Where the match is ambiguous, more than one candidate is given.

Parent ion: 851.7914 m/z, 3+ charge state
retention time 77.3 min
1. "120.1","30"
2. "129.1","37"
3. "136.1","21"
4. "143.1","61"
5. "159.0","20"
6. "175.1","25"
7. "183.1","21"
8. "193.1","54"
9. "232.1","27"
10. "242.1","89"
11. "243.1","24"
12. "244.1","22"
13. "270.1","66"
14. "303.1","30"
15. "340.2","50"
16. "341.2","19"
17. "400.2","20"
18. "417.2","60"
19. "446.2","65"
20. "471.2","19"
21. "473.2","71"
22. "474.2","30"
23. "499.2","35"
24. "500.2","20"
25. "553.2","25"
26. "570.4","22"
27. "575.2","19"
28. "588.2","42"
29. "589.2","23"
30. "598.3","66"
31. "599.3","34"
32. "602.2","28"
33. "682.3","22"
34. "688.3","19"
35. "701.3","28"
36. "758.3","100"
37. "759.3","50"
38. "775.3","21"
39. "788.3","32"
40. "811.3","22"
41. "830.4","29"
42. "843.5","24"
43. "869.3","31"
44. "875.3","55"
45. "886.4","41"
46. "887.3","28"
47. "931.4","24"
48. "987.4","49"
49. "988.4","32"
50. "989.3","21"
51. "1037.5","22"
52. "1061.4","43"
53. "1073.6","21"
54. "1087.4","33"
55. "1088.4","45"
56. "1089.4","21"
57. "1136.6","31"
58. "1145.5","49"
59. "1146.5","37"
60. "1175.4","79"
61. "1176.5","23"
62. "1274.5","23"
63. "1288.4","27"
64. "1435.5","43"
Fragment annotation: 175.1 = y1 | 232.1 = y2 | 303.1 = y3 | 400.2 = b4 | 471.2 = a5 | 473.2 = y5 | 474.2 = y5+i | 499.2 = b5 | 570.4 = a6 or y6-18 | 588.2 = y6 | 598.3 = b6 | 599.3 = b6+i | 701.3 = y7 | 758.3 = y8 | 759.3 = y8+i | 886.4 = y9 | 887.3 = y9+i | 987.4 = y10 | 988.4 = y10+i | 1037.5 = b11 | 1088.4 = y11 | 1089.4 = y11+i | 1145.5 = y12 | 1146.5 = y12+i | 1274.5 = y13
Potential peptides:
1. VDKGVVPLAGTLEEGTTQGLDGLAGR (confidence 0.99)
Elemental formula: C109H185N31O39 | Calculated monoisotopic mass: 2552.3446 Da | Share of listed intensity explained: 41% | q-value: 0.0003 | Protein match: Fructose-bisphosphate aldolase (A0A913WT73) | Protein's organism: Exaiptasia diaphana | Order not shown by the fragments: V1-G4, P7-T11, L12-E13, G22-L23

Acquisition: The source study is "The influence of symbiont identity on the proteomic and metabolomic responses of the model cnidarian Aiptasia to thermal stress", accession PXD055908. The material is from Exaiptasia diaphana. Conditions of this sample: material: host tissue fraction (symbionts removed). The digesting enzyme was trypsin. Mass spectrometer Orbitrap Fusion Lumos, fragmentation HCD. MS2 resolution: low (0.5 m/z tolerance).